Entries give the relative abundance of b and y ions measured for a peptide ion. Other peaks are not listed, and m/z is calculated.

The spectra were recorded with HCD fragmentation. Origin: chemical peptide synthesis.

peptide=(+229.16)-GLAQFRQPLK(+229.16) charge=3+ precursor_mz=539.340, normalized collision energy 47
287.192 : 48 = b1
293.710 : 5 = y3(2+)
376.276 : 100 = y1
400.276 : 77 = b2
435.790 : 2 = y5(2+)
451.774 : 26 = b6(2+)
471.313 : 94 = b3
489.360 : 41 = y2
509.324 : 2 = y6(2+)
515.803 : 5 = b7(2+)
564.330 : 4 = b8(2+)
573.353 : 3 = y7(2+)
586.413 : 70 = y3
599.371 : 72 = b4
608.872 : 5 = y8(2+)
620.872 : 2 = b9(2+)
714.471 : 5 = y4
746.440 : 18 = b5
902.541 : 3 = b6

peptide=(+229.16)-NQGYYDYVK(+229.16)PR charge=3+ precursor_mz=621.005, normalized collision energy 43
175.119 : 50 = y1
272.172 : 53 = y2
344.213 : 52 = b1
446.284 : 100 = y5(2+)
472.272 : 31 = b2
529.293 : 80 = b3
585.329 : 6 = y7(2+)
629.430 : 16 = y3
692.357 : 54 = b4
695.372 : 6 = y9(2+)
728.498 : 11 = y4
759.401 : 6 = y10(2+)
843.948 : 8 = b10(2+)
855.420 : 11 = b5
891.561 : 26 = y5
970.447 : 65 = b6
1006.588 : 16 = y6
1133.510 : 11 = b7
1169.652 : 13 = y7
1389.736 : 10 = y9

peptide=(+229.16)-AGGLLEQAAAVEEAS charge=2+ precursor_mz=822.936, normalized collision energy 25
106.050 : 8 = y1
177.087 : 12 = y2
301.207 : 12 = b1
306.130 : 12 = y3
435.172 : 24 = y4
528.334 : 8 = b4
534.241 : 16 = y5
605.278 : 4 = y6
641.418 : 24 = b5
676.315 : 4 = y7
770.461 : 32 = b6
898.520 : 32 = b7
969.557 : 44 = b8
1040.594 : 68 = b9
1111.631 : 100 = b10
1210.699 : 72 = b11
1339.742 : 16 = b12

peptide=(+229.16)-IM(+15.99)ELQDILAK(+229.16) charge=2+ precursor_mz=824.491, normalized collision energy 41
343.254 : 77 = b1
376.276 : 100 = y1
447.313 : 78 = y2
490.290 : 9 = b2
560.397 : 57 = y3
619.332 : 16 = b3
673.481 : 68 = y4
732.416 : 6 = b4
788.508 : 28 = y5
860.475 : 4 = b5
916.567 : 20 = y6
975.502 : 22 = b6
1029.651 : 16 = y7
1088.586 : 5 = b7
1158.693 : 10 = y8
1272.707 : 3 = b9

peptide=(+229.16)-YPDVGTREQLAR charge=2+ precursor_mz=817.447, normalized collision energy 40
175.119 : 70 = y1
246.156 : 8 = y2
359.240 : 4 = y3
393.234 : 100 = b1
465.759 : 2 = y8(2+)
487.299 : 21 = y4
490.286 : 3 = b2
509.780 : 2 = b7(2+)
515.294 : 56 = y9(2+)
574.301 : 3 = b8(2+)
605.313 : 71 = b3
616.341 : 16 = y5
621.333 : 14 = y11(2+)
638.330 : 4 = b9(2+)
694.872 : 3 = b10(2+)
704.382 : 12 = b4
730.391 : 9 = b11(2+)
761.403 : 8 = b5
772.442 : 3 = y6
862.451 : 7 = b6
873.490 : 38 = y7
930.512 : 4 = y8
1018.552 : 2 = b7
1029.580 : 16 = y9
1144.607 : 2 = y10
1147.594 : 4 = b8
1241.660 : 11 = y11
1275.653 : 2 = b9
1388.737 : 3 = b10
1459.774 : 12 = b11

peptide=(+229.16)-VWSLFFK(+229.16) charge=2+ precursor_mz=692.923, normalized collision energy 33
329.239 : 100 = b1
376.276 : 30 = y1
515.318 : 28 = b2
523.344 : 32 = y2
602.350 : 23 = b3
670.413 : 41 = y3
715.434 : 26 = b4
783.497 : 17 = y4
862.502 : 17 = b5
870.529 : 30 = y5
1009.571 : 7 = b6
1056.608 : 51 = y6

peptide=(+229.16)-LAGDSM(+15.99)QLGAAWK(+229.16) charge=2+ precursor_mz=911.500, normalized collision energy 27
343.254 : 44 = b1
376.276 : 50 = y1
414.291 : 34 = b2
471.313 : 7 = b3
562.355 : 52 = y2
586.340 : 100 = b4
633.392 : 33 = y3
673.372 : 11 = b5
704.429 : 13 = y4
740.377 : 7 = y12(2+)
761.451 : 51 = y5
820.407 : 8 = b6
874.535 : 20 = y6
948.466 : 11 = b7
1002.593 : 10 = y7
1061.550 : 15 = b8
1118.571 : 6 = b9
1189.608 : 11 = b10
1236.661 : 24 = y9
1260.646 : 12 = b11
1408.709 : 5 = y11
1446.725 : 6 = b12
1479.746 : 8 = y12